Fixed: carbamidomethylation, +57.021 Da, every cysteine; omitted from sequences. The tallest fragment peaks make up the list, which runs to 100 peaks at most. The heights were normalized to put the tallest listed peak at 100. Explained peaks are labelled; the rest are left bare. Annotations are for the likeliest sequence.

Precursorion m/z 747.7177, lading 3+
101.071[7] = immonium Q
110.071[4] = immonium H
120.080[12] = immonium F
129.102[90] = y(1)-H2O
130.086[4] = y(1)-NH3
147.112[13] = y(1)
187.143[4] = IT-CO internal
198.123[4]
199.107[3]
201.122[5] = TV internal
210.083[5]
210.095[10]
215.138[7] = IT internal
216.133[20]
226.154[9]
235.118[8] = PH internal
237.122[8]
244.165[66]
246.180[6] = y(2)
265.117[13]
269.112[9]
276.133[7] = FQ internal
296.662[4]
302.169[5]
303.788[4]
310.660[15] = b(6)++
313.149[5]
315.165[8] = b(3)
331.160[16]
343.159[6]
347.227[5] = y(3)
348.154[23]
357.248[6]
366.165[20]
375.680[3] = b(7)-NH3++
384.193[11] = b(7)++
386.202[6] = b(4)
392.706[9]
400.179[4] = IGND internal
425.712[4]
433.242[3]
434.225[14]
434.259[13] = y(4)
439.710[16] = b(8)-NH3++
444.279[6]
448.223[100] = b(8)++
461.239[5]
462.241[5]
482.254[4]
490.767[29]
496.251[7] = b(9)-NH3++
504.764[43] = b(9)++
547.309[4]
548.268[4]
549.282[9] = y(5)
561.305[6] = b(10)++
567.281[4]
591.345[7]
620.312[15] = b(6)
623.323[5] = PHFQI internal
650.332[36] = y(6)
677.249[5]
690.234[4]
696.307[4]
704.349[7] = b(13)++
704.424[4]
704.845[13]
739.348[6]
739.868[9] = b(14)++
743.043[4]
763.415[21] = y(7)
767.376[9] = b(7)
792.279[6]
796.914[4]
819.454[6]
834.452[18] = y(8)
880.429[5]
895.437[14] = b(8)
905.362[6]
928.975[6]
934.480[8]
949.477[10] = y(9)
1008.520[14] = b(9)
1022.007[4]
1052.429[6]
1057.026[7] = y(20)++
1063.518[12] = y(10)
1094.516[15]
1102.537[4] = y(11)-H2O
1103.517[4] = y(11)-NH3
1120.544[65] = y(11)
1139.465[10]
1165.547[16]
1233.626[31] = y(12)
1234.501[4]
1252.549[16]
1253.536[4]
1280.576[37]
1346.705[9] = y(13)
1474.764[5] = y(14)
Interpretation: KADAPHFQIIGNDAITDSTVK [99%]
Elemental formula: C98H157N27O33
Monoisotopic mass: 2240.1437 Da
Precursor error: -5.5 ppm
Explained intensity: 57%
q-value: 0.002
Protein: Scavenger receptor cysteine-rich type 1 protein M130-like (LOC116306028, A0A6P8IWY9)
Observed mass: 2240.131 Da

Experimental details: Organism: Actinia fragacea. Digestion of the proteins employed trypsin. Fragment spectra were generated by HCD and measured on Q Exactive HF.